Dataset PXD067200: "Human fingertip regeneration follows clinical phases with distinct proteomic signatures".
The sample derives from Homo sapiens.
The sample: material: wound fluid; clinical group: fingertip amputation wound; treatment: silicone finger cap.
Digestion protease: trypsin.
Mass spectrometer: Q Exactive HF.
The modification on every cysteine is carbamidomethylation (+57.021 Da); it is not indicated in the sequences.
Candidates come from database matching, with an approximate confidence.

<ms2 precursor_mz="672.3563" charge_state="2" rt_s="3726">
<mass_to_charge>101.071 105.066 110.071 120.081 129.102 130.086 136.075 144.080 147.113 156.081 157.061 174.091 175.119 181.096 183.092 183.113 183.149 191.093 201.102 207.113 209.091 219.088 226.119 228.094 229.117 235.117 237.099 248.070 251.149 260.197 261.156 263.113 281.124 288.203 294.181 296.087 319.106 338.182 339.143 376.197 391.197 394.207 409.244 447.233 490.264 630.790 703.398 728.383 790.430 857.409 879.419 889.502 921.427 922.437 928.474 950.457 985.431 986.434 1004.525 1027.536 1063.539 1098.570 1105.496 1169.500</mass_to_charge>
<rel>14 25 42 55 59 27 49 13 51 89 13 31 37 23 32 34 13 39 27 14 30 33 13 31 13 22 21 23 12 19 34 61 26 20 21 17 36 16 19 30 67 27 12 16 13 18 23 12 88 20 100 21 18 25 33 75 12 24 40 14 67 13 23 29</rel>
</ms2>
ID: EPIS[Formyl]VSSEQVLK [strong, 90%]
Molecular formula: C58H98N14O22; Theoretical neutral mass: 1342.6980 Da; Protein: Carbonic anhydrase 2 (CA2, P00918); Protein positions: 213-224; Taxon: Homo sapiens
Peak annotations: 790.430 y7 | 129.102 y1-H2O | 147.113 y1 | 1004.525 y9 | 209.091 b2-H2O | 130.086 y1-NH3 | 703.398 y6 | 889.502 y8 | 260.197 y2 | 101.071 immonium Q